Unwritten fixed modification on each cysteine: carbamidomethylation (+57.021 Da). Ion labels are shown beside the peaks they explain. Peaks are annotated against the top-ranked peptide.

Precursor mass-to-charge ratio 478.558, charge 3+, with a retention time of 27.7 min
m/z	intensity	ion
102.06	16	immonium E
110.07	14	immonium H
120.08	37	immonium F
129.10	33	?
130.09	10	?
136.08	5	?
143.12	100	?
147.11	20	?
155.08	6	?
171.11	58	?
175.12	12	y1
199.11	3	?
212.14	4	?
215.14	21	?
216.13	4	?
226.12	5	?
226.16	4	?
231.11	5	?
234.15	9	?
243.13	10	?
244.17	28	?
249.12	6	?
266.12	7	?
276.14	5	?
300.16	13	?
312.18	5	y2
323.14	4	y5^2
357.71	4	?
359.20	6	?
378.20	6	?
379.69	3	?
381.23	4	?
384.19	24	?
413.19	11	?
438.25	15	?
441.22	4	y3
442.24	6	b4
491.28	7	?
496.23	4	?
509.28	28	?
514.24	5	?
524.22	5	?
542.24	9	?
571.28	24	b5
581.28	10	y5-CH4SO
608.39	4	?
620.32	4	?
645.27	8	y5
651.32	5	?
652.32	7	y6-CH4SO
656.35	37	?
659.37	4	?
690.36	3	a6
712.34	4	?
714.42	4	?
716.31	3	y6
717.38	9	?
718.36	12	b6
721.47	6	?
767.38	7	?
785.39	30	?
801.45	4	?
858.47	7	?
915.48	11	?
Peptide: RDLGEFAGM[+15.9949]EHR
Certainty: 0.99
Monoisotopic mass: 1432.6517 Da | From protein: non-specific serine/threonine protein kinase (Esi_0060_0082, D8LQT3) | Location: 174-185 | Taxon: Ectocarpus siliculosus | Stretches of unproven order: R1-G4, G8-M9
Probably mixed in: LEM[+15.9949]KPTPELGSSK [z=3] - y1 147.11, y2 234.15, b2 243.13, y4 378.20, y5 491.28, y6 620.32, y7 717.38, y9 915.48

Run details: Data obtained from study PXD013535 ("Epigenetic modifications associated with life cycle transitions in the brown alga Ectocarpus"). organism=Ectocarpus siliculosus. Experimental condition: strain: Ec32; material: histones from isolated nuclei; extract: acid-extracted histones, SDS-PAGE gel band, protease digest. Proteins were proteolysed with trypsin. Fragment spectra were generated by HCD and measured on Q Exactive HF-X.